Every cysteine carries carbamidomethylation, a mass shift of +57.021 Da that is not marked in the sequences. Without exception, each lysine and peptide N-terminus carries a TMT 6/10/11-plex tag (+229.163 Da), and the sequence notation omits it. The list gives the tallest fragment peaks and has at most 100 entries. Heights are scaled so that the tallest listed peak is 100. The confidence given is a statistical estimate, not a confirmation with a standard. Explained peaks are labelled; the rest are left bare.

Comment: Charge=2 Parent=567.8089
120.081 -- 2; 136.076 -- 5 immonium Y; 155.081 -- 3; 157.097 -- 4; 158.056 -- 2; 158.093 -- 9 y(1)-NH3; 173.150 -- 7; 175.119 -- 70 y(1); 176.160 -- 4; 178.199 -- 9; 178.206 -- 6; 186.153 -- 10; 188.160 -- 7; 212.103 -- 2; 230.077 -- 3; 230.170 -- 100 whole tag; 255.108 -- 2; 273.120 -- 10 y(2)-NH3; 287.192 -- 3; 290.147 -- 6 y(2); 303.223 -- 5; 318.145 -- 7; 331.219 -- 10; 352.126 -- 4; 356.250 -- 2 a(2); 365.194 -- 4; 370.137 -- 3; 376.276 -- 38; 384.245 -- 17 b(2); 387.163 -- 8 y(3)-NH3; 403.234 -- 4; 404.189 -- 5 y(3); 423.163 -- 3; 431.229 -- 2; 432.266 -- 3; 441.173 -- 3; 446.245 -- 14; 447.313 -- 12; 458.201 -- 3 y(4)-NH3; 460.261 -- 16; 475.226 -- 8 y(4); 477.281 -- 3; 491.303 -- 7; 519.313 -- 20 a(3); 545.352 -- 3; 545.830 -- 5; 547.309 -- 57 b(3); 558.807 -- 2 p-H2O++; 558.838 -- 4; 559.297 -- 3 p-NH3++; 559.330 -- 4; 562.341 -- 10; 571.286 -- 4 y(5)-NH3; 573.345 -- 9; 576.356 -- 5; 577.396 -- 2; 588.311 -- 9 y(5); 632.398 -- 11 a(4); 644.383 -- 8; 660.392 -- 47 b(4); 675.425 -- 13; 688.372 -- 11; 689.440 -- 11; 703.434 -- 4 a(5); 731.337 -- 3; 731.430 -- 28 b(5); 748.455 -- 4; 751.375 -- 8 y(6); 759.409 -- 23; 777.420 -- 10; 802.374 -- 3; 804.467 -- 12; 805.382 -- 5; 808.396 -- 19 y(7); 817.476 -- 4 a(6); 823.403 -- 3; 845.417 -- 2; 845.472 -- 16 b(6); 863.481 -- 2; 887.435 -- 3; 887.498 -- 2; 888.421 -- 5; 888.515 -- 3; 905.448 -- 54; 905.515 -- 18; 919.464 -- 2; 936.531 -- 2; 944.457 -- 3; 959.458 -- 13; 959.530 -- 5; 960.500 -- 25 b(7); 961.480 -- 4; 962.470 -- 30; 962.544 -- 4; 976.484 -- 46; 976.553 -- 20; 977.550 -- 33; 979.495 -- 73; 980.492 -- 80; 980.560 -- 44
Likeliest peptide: PGYLANDR
Conf.: very strong
Calculated mass: 1133.6032 Da
Share of listed intensity explained: 38%
Backbone bonds with an ion: 7 of 7
Taxon: Mus musculus
Stretches of unproven order: none

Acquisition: Sample organism: Mus musculus. The sample: run type: fraction series; material: liver; genotype: Hlcs floxed; time: 24 h fasted; tmt mix: eGFP-injected control and iCre-injected Hlcs liver knockout; fraction: 15. Proteolytic enzyme: trypsin. Run on Orbitrap Fusion Lumos, fragmented with HCD.